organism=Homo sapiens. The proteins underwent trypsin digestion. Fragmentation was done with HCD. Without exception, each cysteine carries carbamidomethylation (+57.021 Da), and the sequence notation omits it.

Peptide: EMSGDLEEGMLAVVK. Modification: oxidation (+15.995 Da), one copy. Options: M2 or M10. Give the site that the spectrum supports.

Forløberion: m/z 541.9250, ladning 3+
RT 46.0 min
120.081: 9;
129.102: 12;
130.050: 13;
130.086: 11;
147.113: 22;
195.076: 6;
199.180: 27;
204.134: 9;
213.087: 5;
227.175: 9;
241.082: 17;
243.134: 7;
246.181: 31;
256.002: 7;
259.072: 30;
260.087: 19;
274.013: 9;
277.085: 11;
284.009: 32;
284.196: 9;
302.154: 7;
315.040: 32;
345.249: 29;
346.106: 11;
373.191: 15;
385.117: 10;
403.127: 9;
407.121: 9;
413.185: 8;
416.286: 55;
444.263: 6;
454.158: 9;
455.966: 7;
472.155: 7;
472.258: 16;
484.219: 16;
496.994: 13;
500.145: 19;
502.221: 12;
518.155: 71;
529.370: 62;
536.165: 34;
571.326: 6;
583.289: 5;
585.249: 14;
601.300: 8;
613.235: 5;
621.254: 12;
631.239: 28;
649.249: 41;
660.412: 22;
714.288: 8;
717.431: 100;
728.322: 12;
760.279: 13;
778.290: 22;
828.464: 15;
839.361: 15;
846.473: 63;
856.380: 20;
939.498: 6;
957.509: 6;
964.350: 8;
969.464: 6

EM(+15.99)SGDLEEGMLAVVK, modified at M2. ion(s): b6 at 649.249, y7 at 717.431 and y8 at 846.473 | fits: M2 | does not fit: M10.

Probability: 99%
Ion assignments: 717.431 y7, 518.155 b5-H2O, 846.473 y8, 529.370 y5, 416.286 y4, 649.249 b6, 536.165 b5, 246.181 y2, 259.072 b2-H2O, 345.249 y3, 631.239 b6-H2O, 660.412 y6, 147.113 y1, 778.290 b7, 260.087 internal SGD, 828.464 y8-H2O, 373.191 internal GMLA, 585.249 b6-CH4SO, 760.279 b7-H2O, 621.254 a6, 129.102 y1-H2O, 346.106 b3-H2O, 277.085 b2, 130.086 y1-NH3, 284.196 internal LAV, 407.121 internal M(+15.99)SGD, 403.127 b4-H2O, 964.350 b9, 302.154 internal GML, 243.134 internal LE, 957.509 y9-H2O, 213.087 b2-CH4SO